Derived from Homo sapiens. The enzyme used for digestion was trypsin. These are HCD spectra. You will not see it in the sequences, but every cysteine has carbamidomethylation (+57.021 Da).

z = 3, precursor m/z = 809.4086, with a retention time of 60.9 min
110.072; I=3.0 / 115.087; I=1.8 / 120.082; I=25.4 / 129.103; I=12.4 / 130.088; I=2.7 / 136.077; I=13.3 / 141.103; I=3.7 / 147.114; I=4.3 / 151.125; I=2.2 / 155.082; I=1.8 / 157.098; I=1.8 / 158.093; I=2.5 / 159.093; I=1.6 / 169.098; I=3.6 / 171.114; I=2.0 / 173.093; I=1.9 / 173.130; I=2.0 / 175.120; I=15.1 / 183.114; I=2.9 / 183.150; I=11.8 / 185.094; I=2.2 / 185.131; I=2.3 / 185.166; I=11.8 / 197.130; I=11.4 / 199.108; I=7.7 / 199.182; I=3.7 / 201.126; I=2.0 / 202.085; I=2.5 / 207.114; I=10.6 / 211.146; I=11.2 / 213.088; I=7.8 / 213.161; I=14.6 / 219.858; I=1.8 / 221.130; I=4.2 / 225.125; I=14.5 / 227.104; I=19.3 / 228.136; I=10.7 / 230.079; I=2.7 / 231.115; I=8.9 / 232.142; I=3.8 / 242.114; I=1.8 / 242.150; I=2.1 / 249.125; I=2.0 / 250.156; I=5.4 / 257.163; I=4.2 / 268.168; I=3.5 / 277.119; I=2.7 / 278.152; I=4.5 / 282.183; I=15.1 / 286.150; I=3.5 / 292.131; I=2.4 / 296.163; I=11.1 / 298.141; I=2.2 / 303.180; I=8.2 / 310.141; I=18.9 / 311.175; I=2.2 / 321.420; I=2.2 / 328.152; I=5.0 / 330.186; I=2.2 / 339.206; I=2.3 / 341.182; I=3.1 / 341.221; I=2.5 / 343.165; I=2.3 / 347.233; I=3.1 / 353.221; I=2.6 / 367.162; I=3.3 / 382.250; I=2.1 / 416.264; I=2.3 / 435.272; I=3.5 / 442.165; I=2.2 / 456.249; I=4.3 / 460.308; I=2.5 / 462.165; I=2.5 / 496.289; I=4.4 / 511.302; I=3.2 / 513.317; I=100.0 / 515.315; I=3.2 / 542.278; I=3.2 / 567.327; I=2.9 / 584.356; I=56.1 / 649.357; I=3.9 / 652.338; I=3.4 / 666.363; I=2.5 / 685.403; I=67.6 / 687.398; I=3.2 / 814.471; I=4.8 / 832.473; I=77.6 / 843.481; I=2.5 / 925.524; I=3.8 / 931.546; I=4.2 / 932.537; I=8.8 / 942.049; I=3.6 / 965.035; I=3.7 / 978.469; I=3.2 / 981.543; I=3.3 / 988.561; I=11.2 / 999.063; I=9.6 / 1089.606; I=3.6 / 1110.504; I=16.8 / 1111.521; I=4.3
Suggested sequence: VLLNDGGYYDPETGVFTAPLAGR via the M+1 peak
How sure: good
Next best: VLLN(deam)DGGYYDPETGVFTAPLAGR, speculative
Molecular formula: C110H165N27O35; Explained intensity: 76%; Backbone bonds with an ion: 12 of 22; Source protein: EMILIN-1 (EMILIN1, Q9Y6C2); Residues: 892-914; Measured neutral mass: 2425.204 Da (M+1 peak); Order not fixed by the main ion series: V1-L2, L3-E12
Annotated peaks (top candidate): 513.317 (y5) | 832.473 (y8) | 685.403 (y7) | 584.356 (y6) | 120.082 (immonium F) | 227.104 (int PE) | 310.141 (int PET-H2O) | 175.120 (y1) | 282.183 (int APL) | 213.161 (b2) | 136.077 (immonium Y) | 129.103 (int GV-CO) | 183.150 (int PL-CO) | 185.166 (a2) | 211.146 (int PL) | 988.561 (y10) | 228.136 (int LN) | 231.115 (int FT-H2O) | 303.180 (y3) | 213.088 (int DP) | 199.108 (int PE-CO) | 328.152 (int PET) | 814.471 (y8-H2O) | 496.289 (y5-NH3) | 456.249 (int LLND) | 931.546 (y9) | 257.163 (y5^2) | 221.130 (int FT-CO) | 649.357 (y13-H2O^2) | 232.142 (y2) | 141.103 (int AP-CO) | 1089.606 (y11) | 169.098 (int AP) | 286.150 (y3-NH3) | 652.338 (b7-NH3) | 978.469 (b9-NH3) | 567.327 (y6-NH3) | 230.079 (int ND) | 353.221 (int APLA) | 341.221 (int LLN) | 158.093 (y1-NH3) | 202.085 (int ND-CO) | 416.264 (y4) | 343.165 (int LND) | 185.131 (int LA) | 339.206 (int PLAG) | 442.165 (int YYD) | 185.094 (int DP-CO) | 242.150 (int LAG) | 249.125 (int FT) | 173.093 (int TA) | 155.082 (int TA-H2O) | 157.098 (int GV)